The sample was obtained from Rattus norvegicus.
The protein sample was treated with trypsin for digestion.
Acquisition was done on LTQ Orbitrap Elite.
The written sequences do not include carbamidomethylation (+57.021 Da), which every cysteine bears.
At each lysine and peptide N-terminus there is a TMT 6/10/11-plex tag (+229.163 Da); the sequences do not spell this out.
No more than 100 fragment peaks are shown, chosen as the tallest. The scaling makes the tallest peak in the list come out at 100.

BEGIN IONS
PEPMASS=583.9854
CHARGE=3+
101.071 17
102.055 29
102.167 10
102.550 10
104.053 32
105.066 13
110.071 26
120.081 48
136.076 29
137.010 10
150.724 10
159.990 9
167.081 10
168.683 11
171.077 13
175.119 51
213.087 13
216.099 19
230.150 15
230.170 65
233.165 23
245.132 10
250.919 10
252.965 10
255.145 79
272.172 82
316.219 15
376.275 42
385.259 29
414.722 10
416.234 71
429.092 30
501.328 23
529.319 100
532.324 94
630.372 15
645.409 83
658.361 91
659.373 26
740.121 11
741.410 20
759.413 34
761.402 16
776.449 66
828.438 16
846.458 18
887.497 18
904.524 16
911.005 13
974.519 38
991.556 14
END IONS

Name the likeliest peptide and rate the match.
GEIETSQMLFIPR - 99%

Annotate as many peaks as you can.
{"y1": 175.119, "y2": 272.172, "y3": 385.259, "y4": 532.324, "y5": 645.409, "y6": 776.449, "b2": 416.234, "b3": 529.319, "b4": 658.361, "b5": 759.413, "y2-NH3": 255.145, "y8-NH3": 974.519, "b6-H2O": 828.438, "a3": 501.328, "internal-SQ": 216.099, "internal-ML": 245.132, "imm(Q)": 101.071, "imm(E)": 102.055, "imm(M)": 104.053, "imm(F)": 120.081, "cleaved tag": 230.170}

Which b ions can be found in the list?
b2, b3, b4 and b5.

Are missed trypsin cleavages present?
There are none.

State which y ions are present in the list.
y1, y2, y3, y4, y5 and y6.